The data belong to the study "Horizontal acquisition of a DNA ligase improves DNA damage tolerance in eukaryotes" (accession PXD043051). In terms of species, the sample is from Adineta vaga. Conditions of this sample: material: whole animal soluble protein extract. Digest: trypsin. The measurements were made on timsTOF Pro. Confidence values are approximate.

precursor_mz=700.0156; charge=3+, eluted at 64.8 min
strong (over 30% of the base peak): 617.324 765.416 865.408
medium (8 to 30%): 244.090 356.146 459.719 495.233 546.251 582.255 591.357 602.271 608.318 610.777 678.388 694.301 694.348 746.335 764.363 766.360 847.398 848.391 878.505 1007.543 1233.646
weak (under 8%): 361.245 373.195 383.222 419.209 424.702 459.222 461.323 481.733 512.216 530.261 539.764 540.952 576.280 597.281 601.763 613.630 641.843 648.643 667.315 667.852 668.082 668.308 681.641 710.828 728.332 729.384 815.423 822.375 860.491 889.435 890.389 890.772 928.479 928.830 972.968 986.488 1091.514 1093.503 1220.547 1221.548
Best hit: NETK(+57.02)SFTPEEISSMVLTK, probability 0.70
Precursor neutral mass: 2097.025 Da
What each peak is: 765.416 y7, 865.408 b7, 617.324 y11^2, 878.505 y8, 678.388 y6, 848.391 b7-NH3, 610.777 b10^2, 847.398 b7-H2O, 1007.543 y9, 546.251 b9^2, 764.363 b6, 356.146 int. PEE, 591.357 y5, 694.348 prec-NH3^3, 608.318 y11-H2O^2, 1233.646 y11, 746.335 b6-H2O, 244.090 b2, 602.271 b10-NH3^2, 1091.514 b9, 601.763 b10-H2O^2, 361.245 y3, 667.315 b11^2, 710.828 b12^2, 1221.548 b10 iso1, 1220.547 b10, 860.491 y8-H2O, 530.261 b4, 481.733 b8^2, 667.852 y12^2